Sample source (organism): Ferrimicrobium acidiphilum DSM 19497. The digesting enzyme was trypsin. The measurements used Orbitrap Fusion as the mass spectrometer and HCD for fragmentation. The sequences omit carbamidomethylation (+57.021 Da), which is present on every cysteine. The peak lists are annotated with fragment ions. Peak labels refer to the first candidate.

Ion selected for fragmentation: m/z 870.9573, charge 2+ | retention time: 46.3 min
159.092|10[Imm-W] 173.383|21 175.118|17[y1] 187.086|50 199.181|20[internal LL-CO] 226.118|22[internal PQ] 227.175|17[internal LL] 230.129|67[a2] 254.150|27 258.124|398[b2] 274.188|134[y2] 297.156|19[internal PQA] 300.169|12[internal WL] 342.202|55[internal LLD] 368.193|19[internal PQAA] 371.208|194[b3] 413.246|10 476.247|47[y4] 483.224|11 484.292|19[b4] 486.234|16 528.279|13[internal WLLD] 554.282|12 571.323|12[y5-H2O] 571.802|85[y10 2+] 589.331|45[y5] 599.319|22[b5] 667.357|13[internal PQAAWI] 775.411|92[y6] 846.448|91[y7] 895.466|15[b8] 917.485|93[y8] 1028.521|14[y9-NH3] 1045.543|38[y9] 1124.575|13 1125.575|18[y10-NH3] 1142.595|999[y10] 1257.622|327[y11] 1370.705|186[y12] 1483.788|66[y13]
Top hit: AWLLDPQAAWISDVR
Confidence: 0.99
Intensity explained: 95%; Bonds covered: 12 of 14; Taxon: Ferrimicrobium acidiphilum; Neutral mass: 1739.900 Da; Order not fixed by the main ion series: A1-W2, S12-D13